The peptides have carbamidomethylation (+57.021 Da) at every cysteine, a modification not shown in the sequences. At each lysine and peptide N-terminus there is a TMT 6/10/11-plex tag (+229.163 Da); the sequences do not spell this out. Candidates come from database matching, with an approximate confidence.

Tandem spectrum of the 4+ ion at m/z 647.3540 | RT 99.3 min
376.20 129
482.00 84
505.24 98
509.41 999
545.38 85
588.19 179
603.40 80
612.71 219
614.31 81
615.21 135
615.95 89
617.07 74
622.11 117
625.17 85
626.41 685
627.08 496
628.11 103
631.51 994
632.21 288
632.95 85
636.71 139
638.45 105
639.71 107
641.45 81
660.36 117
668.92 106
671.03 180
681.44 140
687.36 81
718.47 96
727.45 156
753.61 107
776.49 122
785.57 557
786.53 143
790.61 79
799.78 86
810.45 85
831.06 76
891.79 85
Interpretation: SLDKDPLLLSGTHVM[+15.9949]EGSGR [0.90]
PTMs: oxidation on M15 | Formula: C105[13C]8H190N28[15N]2O36S | Bonds covered: 7 of 19 | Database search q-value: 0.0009 | Species: Homo sapiens
Fragment matches:
- y4, 376.20
- y5, 505.24
- y15++, 785.57
- b3, 545.38
- b5++, 509.41
- b8++, 671.03
- b9++, 727.45
- b11++, 799.78
- b11-H2O++, 790.61

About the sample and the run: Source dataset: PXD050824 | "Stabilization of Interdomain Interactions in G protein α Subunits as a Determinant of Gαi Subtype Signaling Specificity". The analysed material came from Homo sapiens. Proteolysis: trypsin. For these measurements the instrument was Orbitrap Fusion and fragmentation was done by CID. Expect fragment mass errors of up to 0.5 m/z.